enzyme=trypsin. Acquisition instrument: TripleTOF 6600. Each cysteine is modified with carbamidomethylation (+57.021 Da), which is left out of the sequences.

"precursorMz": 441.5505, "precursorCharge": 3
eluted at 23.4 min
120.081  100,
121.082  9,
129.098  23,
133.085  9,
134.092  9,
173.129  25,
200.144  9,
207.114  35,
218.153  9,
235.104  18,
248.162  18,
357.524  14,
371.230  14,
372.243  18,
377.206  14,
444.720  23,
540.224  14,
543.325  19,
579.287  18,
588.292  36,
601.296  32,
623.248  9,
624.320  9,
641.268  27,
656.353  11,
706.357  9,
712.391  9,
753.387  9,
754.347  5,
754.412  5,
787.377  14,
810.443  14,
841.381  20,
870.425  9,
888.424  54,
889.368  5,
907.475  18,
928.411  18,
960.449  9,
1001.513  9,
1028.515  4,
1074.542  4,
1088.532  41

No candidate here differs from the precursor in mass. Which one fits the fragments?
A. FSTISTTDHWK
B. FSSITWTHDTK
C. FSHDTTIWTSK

Option B, FSSITWTHDTK. Ion types: b and y; matched: 4 for A, 10 for B and 3 for C.

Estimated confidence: secure, 99%
Fragment assignments: 120.081 -> imm. F, 207.114 -> a2, 235.104 -> b2, 248.162 -> y2, 444.720 -> y7^2+, 540.224 -> internal WTHD, 579.287 -> y10-H2O^2+, 588.292 -> y10^2+, 601.296 -> y5, 787.377 -> y6, 870.425 -> y7-H2O, 888.424 -> y7, 960.449 -> b8, 1001.513 -> y8, 1088.532 -> y9